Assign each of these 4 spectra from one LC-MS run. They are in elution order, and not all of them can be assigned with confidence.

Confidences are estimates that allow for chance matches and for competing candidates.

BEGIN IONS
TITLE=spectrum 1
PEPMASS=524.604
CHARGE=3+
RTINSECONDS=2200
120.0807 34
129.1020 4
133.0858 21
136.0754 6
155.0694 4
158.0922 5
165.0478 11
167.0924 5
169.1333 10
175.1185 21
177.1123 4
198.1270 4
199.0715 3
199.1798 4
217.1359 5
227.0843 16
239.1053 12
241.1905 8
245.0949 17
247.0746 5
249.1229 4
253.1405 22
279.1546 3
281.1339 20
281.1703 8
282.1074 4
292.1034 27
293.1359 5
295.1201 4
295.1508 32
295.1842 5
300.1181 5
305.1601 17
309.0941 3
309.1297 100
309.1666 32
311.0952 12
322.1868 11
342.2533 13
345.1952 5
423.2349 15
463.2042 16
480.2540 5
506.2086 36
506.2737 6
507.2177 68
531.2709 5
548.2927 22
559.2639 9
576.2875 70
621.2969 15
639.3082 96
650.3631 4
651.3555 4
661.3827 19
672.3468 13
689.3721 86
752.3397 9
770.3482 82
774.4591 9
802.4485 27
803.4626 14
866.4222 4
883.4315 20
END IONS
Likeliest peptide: NH(+57.02)PGLLLMDTTFR
P(correct): 0.50
Not ruled out: (+57.02)-NHPGLLLMDTTFR (0.25)
The peaks do not settle the modification site.
Peak identities for the leading candidate:
b2	309.1297
y5	639.3082
b6	689.3721
y6	770.3482
b5	576.2875
Imm-F	120.0807
b7	802.4485
b2-NH3	292.1034
a5	548.2927
y1	175.1185
y7	883.4315
a2	281.1339
y2-NH3	305.1601
b4	463.2042
y5-H2O	621.2969
y3	423.2349
b6-NH3	672.3468
y2	322.1868
y6-H2O	752.3397
a7	774.4591
b5-NH3	559.2639
y4-H2O	506.2737
MD internal	247.0746
y1-NH3	158.0922
b2++	155.0694
TF internal	249.1229

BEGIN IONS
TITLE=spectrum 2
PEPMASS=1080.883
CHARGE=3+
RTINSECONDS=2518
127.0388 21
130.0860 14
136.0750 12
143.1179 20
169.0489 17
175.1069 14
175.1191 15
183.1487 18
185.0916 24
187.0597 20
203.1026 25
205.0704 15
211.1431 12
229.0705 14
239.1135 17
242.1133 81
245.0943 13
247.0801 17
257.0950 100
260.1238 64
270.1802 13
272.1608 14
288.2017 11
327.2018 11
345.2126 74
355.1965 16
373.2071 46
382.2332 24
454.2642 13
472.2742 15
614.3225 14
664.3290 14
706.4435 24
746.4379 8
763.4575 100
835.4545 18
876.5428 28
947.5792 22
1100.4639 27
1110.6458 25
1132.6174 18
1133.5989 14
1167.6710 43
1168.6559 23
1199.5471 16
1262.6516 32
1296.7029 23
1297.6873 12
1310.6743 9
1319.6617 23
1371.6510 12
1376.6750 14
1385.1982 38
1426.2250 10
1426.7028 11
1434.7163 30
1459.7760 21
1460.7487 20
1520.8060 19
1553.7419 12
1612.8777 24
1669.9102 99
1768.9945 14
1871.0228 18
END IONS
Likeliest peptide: TTGIVMDSGDGVTHTVPIYEGYALPH(+57.02)AILR
P(correct): 0.70
Peak identities:
y6	763.4575
y14	1669.9102
b3-H2O	242.1133
a4	345.2126
b3	260.1238
b4	373.2071
y10	1167.6710
y25++	1385.1982
y26++	1434.7163
y7	876.5428
y9	1110.6458
b2	203.1026
b2-H2O	185.0916
y6++	382.2332
y24++	1319.6617
y11	1296.7029
y8	947.5792
y12	1459.7760
y20++	1132.6174
PI-CO internal	183.1487
y14++	835.4545
TH internal	239.1135
b4-H2O	355.1965
b5	472.2742
y1	175.1191
y15	1768.9945
y25-NH3++	1376.6750
a2	175.1069
TGI internal	272.1608
b5-H2O	454.2642
GIV internal	270.1802
b16-H2O	1553.7419
Imm-Y	136.0750
PI internal	211.1431
y2	288.2017
y26-NH3++	1426.2250
y24-H2O++	1310.6743
y6-NH3	746.4379

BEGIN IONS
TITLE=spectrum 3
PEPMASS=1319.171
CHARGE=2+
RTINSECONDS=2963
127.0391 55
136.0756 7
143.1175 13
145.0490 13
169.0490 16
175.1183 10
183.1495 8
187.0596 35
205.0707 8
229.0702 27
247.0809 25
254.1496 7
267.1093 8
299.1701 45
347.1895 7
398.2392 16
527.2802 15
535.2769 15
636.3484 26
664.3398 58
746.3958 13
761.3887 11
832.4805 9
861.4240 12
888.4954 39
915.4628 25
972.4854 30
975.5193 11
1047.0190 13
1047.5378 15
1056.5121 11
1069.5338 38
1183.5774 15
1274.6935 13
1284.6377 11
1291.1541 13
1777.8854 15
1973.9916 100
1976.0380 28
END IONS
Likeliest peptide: (+57.02)-LQVEHPVTEC(+57.02)ITGLDLVQEMIR
P(correct): 0.40
Peak identities:
y17	1973.9916
b5	664.3398
b2	299.1701
y7	888.4954
a5	636.3484
b3	398.2392
y15	1777.8854
b4	527.2802
y18-H2O++	1047.0190
a1	143.1175
b6	761.3887
y1	175.1183
EH internal	267.1093

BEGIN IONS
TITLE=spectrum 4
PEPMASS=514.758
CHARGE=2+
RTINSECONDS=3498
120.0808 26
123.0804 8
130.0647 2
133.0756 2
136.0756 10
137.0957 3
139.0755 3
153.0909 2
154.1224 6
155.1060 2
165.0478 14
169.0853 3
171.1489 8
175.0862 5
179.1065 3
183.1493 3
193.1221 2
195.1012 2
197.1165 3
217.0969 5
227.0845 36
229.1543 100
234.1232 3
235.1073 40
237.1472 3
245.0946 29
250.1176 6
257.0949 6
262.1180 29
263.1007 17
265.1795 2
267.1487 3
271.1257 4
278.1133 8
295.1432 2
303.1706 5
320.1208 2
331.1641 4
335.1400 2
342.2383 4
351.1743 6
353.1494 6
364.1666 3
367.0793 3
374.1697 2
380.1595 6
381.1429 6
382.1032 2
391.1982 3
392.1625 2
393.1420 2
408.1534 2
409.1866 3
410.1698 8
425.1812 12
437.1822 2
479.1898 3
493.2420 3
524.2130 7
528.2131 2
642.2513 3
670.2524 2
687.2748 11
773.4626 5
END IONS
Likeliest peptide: DFFNYLPL
P(correct): 0.95
Modifications: none | Molecular formula: C52H69N9O13 | Calculated monoisotopic mass: 1027.5015 Da | Termini: one end was not made by the enzyme
Peak identities:
y2	229.1543
a2	235.1073
b2-H2O	245.0946
FN internal	262.1180
Imm-F	120.0808
b2	263.1007
FNY internal	425.1812
b5	687.2748
Imm-Y	136.0756
b3	410.1698
NY internal	278.1133
b4	524.2130
NY-CO internal	250.1176
y3	342.2383
FF-CO internal	267.1487
FFN internal	409.1866
FN-CO internal	234.1232
NYL internal	391.1982
FF internal	295.1432
b3-H2O	392.1625
b5-NH3	670.2524

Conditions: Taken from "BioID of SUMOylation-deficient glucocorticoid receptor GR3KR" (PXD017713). The sample derives from Homo sapiens. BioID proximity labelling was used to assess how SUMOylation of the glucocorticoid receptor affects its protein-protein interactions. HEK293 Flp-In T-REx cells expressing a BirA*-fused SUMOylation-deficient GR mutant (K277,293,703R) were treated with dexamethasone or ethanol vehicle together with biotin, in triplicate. Sample conditions: strain: Flp-In 293 T-REx; material: cells; genotype: BirA*-GR3KR SUMOylation-deficient glucocorticoid receptor (K277,293,703R), tetracycline-inducible; treatment: vehicle (ethanol); time: 6 h; extract: Strep-Tactin biotin pull-down. Digestion enzyme: trypsin. MS/MS on LTQ Orbitrap Elite, fragmentation by HCD.